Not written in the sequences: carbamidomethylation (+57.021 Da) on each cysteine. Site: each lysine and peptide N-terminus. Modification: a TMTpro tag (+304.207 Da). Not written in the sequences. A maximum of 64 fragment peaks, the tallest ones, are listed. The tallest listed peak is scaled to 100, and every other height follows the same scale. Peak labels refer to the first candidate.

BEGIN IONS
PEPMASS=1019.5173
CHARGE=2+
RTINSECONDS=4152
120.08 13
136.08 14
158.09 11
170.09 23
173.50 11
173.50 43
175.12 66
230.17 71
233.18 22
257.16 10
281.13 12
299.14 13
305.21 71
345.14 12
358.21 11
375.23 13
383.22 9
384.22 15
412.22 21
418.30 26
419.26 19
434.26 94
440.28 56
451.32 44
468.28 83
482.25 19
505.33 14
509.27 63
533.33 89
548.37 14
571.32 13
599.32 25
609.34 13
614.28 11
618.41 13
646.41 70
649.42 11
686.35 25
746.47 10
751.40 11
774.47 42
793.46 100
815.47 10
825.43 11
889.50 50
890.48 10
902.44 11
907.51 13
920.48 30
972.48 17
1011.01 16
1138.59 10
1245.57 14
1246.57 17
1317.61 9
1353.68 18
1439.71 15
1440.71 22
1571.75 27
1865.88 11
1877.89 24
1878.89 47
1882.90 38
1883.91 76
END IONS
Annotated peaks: 175.12 -> y1 +R | 375.23 -> y3 +TV | 609.34 -> y5 +SF | 793.46 -> y7 +AI | 1439.71 -> y15 | 468.28 -> b1 +Y | 599.32 -> b2 +M | 686.35 -> b3 +S | 972.48 -> b7 | 1245.57 -> b10 +TGD | 158.09 -> y1-NH3 | 257.16 -> y2-NH3 | 358.21 -> y3-NH3 | 890.48 -> y8-H2O | 440.28 -> a1 | 571.32 -> a2 | 1011.01 -> precursor-NH3++ | 345.14 -> ATGD internal | 120.08 -> immonium F | 136.08 -> immonium Y | 305.21 -> intact tag | 1246.57 -> b10 isotope | 1440.71 -> y15 isotope
Peptide: YMSGGTATGDAISFTVR
Confidence: 99%
Chemical formula: C82[13C]7H141N21[15N]2O29S
Monoisotopic mass: 2037.0162 Da
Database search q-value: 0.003
Organism: Rattus norvegicus
Neutral mass: 2037.020 Da
Order not fixed by the main ion series: G4-A7, T8-D10, A11-I12, S13-F14, T15-V16

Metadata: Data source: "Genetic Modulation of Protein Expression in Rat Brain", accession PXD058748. organism=Rattus norvegicus. Sample conditions: material: whole brain. The enzyme used for digestion was trypsin. Mass spectrometer: Orbitrap Fusion. Fragmentation method: HCD.